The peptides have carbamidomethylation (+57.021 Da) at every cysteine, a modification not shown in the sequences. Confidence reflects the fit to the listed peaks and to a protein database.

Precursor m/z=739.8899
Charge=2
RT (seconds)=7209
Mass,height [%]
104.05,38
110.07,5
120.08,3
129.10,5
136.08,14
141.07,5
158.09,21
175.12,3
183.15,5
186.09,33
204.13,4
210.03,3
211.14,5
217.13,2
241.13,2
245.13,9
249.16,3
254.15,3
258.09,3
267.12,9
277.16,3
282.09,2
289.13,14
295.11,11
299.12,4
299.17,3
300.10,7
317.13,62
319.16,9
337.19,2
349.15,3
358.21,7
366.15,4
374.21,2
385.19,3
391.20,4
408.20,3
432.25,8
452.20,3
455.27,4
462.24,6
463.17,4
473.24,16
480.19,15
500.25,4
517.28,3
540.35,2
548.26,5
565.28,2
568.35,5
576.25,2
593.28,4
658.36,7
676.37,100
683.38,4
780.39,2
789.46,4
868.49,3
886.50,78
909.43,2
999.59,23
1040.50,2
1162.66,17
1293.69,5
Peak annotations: y2 = 204.13 | y3 = 319.16 | y4 = 432.25 | y6 = 676.37 | y7 = 789.46 | y8 = 886.50 | y9 = 999.59 | y10 = 1162.66 | y11 = 1293.69 | b2 = 186.09 | b3 = 317.13 | b4 = 480.19 | b5 = 593.28 | y1-H2O = 129.10 | y6-H2O = 658.36 | y8-H2O = 868.49 | b3-H2O = 299.12 | b3-NH3 = 300.10 | b4-NH3 = 463.17 | b5-NH3 = 576.25 | a2 = 158.09 | a3 = 289.13 | a4 = 452.20 | a5 = 565.28 | internal LP-CO = 183.15 | internal LP = 211.14 | internal PF-CO = 217.13 | internal PF = 245.13 | internal YL-CO = 249.16 | internal MY-CO = 267.12 | internal YL = 277.16 | internal MY = 295.11 | internal IPF = 358.21 | internal AMY = 366.15 | internal YLP = 374.21 | internal MYL = 408.20 | internal PIPF = 455.27 | internal PFID = 473.24 | internal PIPFI = 568.35 | internal PIPFID = 683.38 | immonium M = 104.05 | immonium F = 120.08 | immonium Y = 136.08
Likeliest peptide: NAMYLPIPFIDGK 0.99
Theoretical neutral mass: 1477.7639 Da
Precursor error: +0.9 ppm
Bonds covered: 9 of 12
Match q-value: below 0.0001
Neutral mass: 1477.765 Da

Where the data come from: Enzyme used for proteolysis: trypsin. The spectra were recorded on Q Exactive.